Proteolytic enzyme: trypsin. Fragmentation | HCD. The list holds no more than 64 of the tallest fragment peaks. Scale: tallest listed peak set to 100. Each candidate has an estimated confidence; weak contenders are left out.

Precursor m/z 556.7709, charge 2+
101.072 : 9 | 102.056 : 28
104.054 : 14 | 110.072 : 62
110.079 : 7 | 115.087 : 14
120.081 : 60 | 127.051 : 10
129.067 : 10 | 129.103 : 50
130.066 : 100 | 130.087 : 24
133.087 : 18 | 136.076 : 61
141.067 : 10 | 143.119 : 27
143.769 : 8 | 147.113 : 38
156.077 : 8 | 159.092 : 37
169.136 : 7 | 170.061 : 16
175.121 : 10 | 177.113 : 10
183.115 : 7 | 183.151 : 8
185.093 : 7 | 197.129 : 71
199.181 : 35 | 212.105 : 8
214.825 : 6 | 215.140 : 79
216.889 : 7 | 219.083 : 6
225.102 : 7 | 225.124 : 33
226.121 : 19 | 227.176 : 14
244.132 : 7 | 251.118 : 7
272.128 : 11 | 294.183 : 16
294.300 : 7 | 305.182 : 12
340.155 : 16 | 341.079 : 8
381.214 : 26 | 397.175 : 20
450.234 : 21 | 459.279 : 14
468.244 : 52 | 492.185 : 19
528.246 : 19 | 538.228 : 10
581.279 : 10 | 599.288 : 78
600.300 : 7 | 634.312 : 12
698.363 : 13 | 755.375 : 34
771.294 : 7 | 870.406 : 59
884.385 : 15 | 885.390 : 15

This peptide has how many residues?
Residue count: 10.

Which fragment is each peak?
102.056 a1; 104.054 Imm-M; 120.081 Imm-F; 129.103 y1-H2O; 130.087 y1-NH3; 147.113 y1; 215.140 a2; 219.083 internal-MS; 225.124 b2-H2O; 272.128 internal-DGV; 294.183 y2; 340.155 b3-H2O; 381.214 y3; 397.175 b4-H2O; 450.234 y4-H2O; 468.244 y4; 581.279 y5-H2O; 599.288 y5; 698.363 y6; 755.375 y7; 870.406 y8

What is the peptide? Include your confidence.
  ELDGVMSSFK, 99%